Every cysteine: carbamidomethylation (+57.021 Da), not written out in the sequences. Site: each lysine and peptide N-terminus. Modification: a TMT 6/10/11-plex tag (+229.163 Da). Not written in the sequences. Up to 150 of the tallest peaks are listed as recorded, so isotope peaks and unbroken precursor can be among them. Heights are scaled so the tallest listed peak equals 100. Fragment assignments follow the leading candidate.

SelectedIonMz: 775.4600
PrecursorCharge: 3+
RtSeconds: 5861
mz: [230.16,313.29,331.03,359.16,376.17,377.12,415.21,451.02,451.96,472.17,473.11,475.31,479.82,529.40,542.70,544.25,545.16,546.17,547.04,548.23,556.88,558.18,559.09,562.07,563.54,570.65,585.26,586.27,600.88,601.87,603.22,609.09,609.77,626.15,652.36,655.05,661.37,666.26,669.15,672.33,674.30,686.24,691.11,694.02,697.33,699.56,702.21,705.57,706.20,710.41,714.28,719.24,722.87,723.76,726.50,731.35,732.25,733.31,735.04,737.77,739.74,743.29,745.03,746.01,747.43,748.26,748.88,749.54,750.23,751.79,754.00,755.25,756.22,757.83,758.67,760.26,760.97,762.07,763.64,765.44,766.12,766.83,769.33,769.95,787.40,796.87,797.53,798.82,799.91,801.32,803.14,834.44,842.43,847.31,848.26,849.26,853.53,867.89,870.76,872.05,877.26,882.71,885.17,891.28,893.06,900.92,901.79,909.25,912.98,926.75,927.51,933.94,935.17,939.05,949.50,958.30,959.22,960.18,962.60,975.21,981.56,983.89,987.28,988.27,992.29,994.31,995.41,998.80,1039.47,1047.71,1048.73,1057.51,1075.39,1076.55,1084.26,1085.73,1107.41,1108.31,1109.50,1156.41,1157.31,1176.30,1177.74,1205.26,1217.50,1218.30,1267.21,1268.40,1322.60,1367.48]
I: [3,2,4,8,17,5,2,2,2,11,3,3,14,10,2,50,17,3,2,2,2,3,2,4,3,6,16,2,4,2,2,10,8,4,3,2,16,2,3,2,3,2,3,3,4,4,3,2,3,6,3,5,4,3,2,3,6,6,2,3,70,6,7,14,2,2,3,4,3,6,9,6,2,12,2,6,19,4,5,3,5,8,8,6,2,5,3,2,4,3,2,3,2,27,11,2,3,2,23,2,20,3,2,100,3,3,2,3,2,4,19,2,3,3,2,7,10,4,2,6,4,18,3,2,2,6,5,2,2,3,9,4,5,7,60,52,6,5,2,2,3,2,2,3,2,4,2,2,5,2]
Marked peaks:
376.17 → y1
544.25 → y3
479.82 → y5++
529.40 → y6++
609.09 → y7++
739.74 → y9++
796.87 → y10++
870.76 → y11++
927.51 → y12++
983.89 → y13++
472.17 → b2
585.26 → b3
847.31 → b5
891.28 → b11++
377.12 → y1 M+1
473.11 → b2 M+1
545.16 → y3 M+1
586.27 → b3 M+1
848.26 → b5 M+1
Putative peptide: EIIFDFLCVGKPAK
Match probability: 0.99
Mods: only the fixed ones
Formula: C101[13C]12H181N20[15N]3O26S
Monoisotopic mass: 2323.3582 Da
Error: -0.0 ppm
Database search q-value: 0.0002
Organism: Mus musculus
Neutral mass: 2323.358 Da
Stretches of unproven order: F6-L7, G10-K11, P12-A13

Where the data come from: Species sampled: Mus musculus. The enzyme used for digestion was trypsin. The spectra were recorded with CID fragmentation. Fragment m/z values are accurate only to about 0.5.